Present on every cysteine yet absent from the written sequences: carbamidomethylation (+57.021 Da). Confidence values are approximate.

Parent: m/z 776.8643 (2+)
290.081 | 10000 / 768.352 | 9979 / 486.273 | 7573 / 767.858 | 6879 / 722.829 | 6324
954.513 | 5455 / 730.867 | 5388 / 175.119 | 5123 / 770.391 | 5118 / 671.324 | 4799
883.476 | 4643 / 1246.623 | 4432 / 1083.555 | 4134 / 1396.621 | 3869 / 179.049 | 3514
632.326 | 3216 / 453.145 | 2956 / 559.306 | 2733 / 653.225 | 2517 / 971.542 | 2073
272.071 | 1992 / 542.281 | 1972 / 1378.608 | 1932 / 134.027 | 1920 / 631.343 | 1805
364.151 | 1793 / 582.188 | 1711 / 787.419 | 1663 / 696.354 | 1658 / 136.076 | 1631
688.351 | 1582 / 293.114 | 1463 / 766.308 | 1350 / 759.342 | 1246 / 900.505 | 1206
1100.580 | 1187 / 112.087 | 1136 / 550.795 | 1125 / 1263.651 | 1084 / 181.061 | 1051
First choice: CQ[Deamidated]YEALVENNRR
Confidence: 0.99
Next best: n/a
PTMs: deamidation on Q2; Molecular formula: C63H101N21O23S; Precursor mass error: +2.6 ppm; Intensity explained: 80%; Cleavages seen: 8 of 11; Source protein: Keratin, type I cuticular Ha6 (KRT36, O76013); Protein positions: 267-278; Organism: Homo sapiens; Residues the ladder does not order: C1-Q2, N9-R11
Peak annotations:
290.081 | 10000 [b2] / 768.352 | 9979 [parent-17(2+)] / 486.273 | 7573 [y8(2+)] / 767.858 | 6879 [parent-18(2+)] / 722.829 | 6324 [none]
954.513 | 5455 [y8-17] / 730.867 | 5388 [none] / 175.119 | 5123 [y1] / 770.391 | 5118 [y6-17] / 671.324 | 4799 [y5-17]
883.476 | 4643 [y7-17] / 1246.623 | 4432 [y10-17] / 1083.555 | 4134 [y9-17] / 1396.621 | 3869 [none] / 179.049 | 3514 [none]
632.326 | 3216 [y10(2+)] / 453.145 | 2956 [b3] / 559.306 | 2733 [y4] / 653.225 | 2517 [b5] / 971.542 | 2073 [y8]
272.071 | 1992 [b2-18] / 542.281 | 1972 [y4-17] / 1378.608 | 1932 [b11] / 134.027 | 1920 [none] / 631.343 | 1805 [none]
364.151 | 1793 [int YEA] / 582.188 | 1711 [b4] / 787.419 | 1663 [y6] / 696.354 | 1658 [none] / 136.076 | 1631 [imm. Y]
688.351 | 1582 [y5] / 293.114 | 1463 [int Q[Deamidated]Y] / 766.308 | 1350 [b6] / 759.342 | 1246 [none] / 900.505 | 1206 [y7]
1100.580 | 1187 [y9] / 112.087 | 1136 [imm. R-17] / 550.795 | 1125 [y9(2+)] / 1263.651 | 1084 [y10] / 181.061 | 1051 [none]

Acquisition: The material is from Homo sapiens. Experimental condition: material: stimulated saliva; extract: LysC and trypsin digest; method: nano-LC C18 reversed phase, Q Exactive HF, top12 DDA HCD. The digesting enzyme was trypsin. Peptides were fragmented with HCD.